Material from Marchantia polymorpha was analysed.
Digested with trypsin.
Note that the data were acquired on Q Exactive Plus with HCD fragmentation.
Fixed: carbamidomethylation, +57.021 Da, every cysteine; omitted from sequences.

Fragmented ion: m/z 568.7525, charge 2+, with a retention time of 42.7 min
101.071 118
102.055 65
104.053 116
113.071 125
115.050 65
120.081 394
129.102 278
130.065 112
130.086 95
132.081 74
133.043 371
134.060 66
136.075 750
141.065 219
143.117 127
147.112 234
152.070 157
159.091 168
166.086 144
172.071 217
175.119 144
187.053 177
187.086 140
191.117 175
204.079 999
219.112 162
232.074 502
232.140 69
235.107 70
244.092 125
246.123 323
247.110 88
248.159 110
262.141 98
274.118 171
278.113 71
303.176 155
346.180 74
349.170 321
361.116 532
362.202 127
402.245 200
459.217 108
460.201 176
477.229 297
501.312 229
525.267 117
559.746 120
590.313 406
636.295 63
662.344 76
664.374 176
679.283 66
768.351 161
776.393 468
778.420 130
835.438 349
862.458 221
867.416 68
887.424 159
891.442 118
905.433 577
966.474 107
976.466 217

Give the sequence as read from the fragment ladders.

Given a precursor m/z of 568.7525 and a charge of 2+, the neutral mass equals 1135.490 Da.

y ions read from the C-terminal end; the starting point is water plus a proton (19.018):
y1 147.112: +128.094 = K
y2 262.141: +115.029 = D
y3 349.170: +87.029 = S
y4 477.229: +128.059 = Q
y5 590.313: +113.084 = L/I
y6 776.393: +186.080 = W
y7 905.433: +129.040 = E
y8 976.466: +71.033 = A
Step from the last y ion to MH+: 160.03 = C(+57.02)

b-ion series, N-terminus onward, starting at 1.007 (a proton):
b2 232.074: +231.067 = tentatively A + C(+57.02), order unknown
b3 361.116: +129.042 = E

Peptide matched to the spectrum: CAEWLQSDK, computed mass 1135.497 Da. The mass differences alone cannot distinguish L from I.

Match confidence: 90%
Assignments: 147.112: y1 | 262.141: y2 | 349.170: y3 | 477.229: y4 | 590.313: y5 | 776.393: y6 | 905.433: y7 | 976.466: y8 | 232.074: b2 | 361.116: b3 | 129.102: y1-H2O | 130.086: y1-NH3 | 459.217: y4-H2O | 460.201: y4-NH3 | 887.424: y7-H2O | 133.043: a1 | 204.079: a2 | 559.746: precursor-H2O^2 | 101.071: imm Q | 102.055: imm E | 159.091: imm W
Likely interfering peptide: GNMGNYVVAGR/2 at m/z 569.28, with 172.071: b2 | 175.119: y1 | 232.140: y2 | 303.176: y3 | 402.245: y4 | 501.312: y5 | 664.374: y6 | 778.420: y7 | 835.438: y8 | 966.474: y9